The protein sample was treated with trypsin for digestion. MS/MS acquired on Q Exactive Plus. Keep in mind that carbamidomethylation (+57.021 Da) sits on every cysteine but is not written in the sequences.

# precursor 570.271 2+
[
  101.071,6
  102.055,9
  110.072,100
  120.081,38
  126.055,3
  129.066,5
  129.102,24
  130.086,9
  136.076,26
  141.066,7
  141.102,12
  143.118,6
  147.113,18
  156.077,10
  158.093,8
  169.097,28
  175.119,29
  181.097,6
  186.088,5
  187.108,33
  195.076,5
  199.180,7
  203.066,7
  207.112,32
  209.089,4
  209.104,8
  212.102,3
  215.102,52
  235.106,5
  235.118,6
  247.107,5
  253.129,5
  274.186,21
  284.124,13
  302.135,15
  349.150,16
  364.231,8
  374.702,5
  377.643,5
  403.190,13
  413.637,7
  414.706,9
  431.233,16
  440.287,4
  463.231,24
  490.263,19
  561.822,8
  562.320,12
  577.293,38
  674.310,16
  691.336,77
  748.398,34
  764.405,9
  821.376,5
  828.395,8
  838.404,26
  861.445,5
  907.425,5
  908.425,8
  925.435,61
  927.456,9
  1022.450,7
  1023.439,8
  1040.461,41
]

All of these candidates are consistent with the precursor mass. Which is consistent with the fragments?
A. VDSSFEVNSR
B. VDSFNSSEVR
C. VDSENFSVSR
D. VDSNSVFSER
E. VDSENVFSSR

B fits best.

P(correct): 99%
Assignments:
175.119 y(1)
274.186 y(2)
490.263 y(4)
577.293 y(5)
691.336 y(6)
838.404 y(7)
925.435 y(8)
1040.461 y(9)
215.102 b(2)
302.135 b(3)
158.093 y(1)-NH3
674.310 y(6)-NH3
821.376 y(7)-NH3
907.425 y(8)-H2O
1022.450 y(9)-H2O
1023.439 y(9)-NH3
284.124 b(3)-H2O
187.108 a(2)
203.066 int DS
207.112 int SF-CO
235.106 int SF
349.150 int SFN
102.055 imm(E)
120.081 imm(F)